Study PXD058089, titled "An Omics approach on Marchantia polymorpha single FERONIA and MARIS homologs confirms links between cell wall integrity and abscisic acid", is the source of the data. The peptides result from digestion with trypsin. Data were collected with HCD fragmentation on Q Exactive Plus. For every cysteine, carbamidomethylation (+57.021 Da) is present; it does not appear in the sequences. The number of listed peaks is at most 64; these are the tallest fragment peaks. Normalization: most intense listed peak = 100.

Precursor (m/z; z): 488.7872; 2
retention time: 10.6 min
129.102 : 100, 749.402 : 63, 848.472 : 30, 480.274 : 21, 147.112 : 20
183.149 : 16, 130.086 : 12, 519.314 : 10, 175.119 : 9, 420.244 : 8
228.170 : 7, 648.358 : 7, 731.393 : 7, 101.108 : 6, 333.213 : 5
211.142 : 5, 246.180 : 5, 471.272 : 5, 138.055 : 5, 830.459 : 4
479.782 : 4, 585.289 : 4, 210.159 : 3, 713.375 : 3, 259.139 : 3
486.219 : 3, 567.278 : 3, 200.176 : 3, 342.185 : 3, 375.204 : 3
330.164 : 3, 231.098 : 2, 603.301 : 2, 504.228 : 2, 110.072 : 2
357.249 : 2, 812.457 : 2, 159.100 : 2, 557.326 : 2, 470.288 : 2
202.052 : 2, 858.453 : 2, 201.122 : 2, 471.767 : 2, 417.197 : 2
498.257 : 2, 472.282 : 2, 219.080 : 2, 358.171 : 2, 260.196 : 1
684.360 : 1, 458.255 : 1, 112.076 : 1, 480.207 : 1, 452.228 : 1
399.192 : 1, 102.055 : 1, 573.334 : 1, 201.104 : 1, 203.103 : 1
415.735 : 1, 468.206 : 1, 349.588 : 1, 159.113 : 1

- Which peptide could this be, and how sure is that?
  KVTEVSSVK
Confidence in the match: almost certain, 99%

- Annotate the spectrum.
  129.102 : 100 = y(1)-H2O, 749.402 : 63 = y(7), 848.472 : 30 = y(8), 480.274 : 21 = prec-NH3²⁺, 147.112 : 20 = y(1)
183.149 : 16 = none, 130.086 : 12 = y(1)-NH3, 519.314 : 10 = y(5), 175.119 : 9 = none, 420.244 : 8 = y(4)
228.170 : 7 = b(2), 648.358 : 7 = y(6), 731.393 : 7 = b(7), 101.108 : 6 = a(1), 333.213 : 5 = y(3)
211.142 : 5 = b(2)-NH3, 246.180 : 5 = y(2), 471.272 : 5 = none, 138.055 : 5 = none, 830.459 : 4 = b(8)
479.782 : 4 = prec-H2O²⁺, 585.289 : 4 = none, 210.159 : 3 = b(2)-H2O, 713.375 : 3 = b(7)-H2O, 259.139 : 3 = none
486.219 : 3 = none, 567.278 : 3 = none, 200.176 : 3 = a(2), 342.185 : 3 = none, 375.204 : 3 = y(7)²⁺
330.164 : 3 = internal VTE, 231.098 : 2 = internal TE, 603.301 : 2 = none, 504.228 : 2 = none, 110.072 : 2 = none
357.249 : 2 = none, 812.457 : 2 = b(8)-H2O, 159.100 : 2 = none, 557.326 : 2 = b(5), 470.288 : 2 = none
202.052 : 2 = none, 858.453 : 2 = none, 201.122 : 2 = internal VT, 471.767 : 2 = none, 417.197 : 2 = internal TEVS
498.257 : 2 = none, 472.282 : 2 = none, 219.080 : 2 = none, 358.171 : 2 = none, 260.196 : 1 = none
684.360 : 1 = none, 458.255 : 1 = b(4), 112.076 : 1 = none, 480.207 : 1 = none, 452.228 : 1 = none
399.192 : 1 = none, 102.055 : 1 = imm E, 573.334 : 1 = none, 201.104 : 1 = none, 203.103 : 1 = internal TE-CO
415.735 : 1 = b(8)²⁺, 468.206 : 1 = none, 349.588 : 1 = none, 159.113 : 1 = none

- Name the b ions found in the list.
  b2, b4, b5, b7 and b8.